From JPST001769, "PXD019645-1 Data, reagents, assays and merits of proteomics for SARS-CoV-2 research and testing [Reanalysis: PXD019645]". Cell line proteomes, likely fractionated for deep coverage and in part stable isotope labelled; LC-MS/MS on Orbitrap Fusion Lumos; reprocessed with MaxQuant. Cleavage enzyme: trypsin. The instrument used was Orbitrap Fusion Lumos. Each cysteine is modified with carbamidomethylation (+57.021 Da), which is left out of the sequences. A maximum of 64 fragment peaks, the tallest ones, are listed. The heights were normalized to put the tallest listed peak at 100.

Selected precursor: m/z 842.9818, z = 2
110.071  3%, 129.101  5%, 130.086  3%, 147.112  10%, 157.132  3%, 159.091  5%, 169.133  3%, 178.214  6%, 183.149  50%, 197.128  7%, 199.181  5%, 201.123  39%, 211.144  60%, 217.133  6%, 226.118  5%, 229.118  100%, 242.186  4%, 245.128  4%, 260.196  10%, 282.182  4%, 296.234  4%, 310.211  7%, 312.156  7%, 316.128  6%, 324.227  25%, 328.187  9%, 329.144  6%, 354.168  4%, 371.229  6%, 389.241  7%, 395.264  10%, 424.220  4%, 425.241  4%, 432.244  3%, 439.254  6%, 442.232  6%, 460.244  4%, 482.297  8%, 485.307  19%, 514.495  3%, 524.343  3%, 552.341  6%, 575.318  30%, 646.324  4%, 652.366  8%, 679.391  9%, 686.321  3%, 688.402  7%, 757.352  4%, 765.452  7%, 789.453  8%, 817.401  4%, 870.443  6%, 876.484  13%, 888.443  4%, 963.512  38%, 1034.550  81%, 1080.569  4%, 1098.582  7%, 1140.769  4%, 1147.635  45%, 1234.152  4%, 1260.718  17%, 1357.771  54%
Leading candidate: VEVPLIASSTIWEIK
Match probability: 0.99
Bonds covered: 13 of 14
Precursor neutral mass: 1683.949 Da
Order taken from the database: V1-E2
Interpreted peaks: 147.112 (y1), 260.196 (y2), 389.241 (y3), 575.318 (y4), 688.402 (y5), 789.453 (y6), 876.484 (y7), 963.512 (y8), 1034.550 (y9), 1147.635 (y10), 1260.718 (y11), 1357.771 (y12), 679.391 (y12++), 229.118 (b2), 328.187 (b3), 425.241 (b4), 129.101 (y1-H2O), 130.086 (y1-NH3), 242.186 (y2-H2O), 371.229 (y3-H2O), 201.123 (a2), 169.133 (int. VP-CO), 183.149 (int. PL-CO), 197.128 (int. VP), 211.144 (int. PL), 310.211 (int. VPL), 316.128 (int. WE), 324.227 (int. PLI), 395.264 (int. PLIA), 439.254 (int. EVPL), 482.297 (int. PLIAS), 159.091 (immonium W)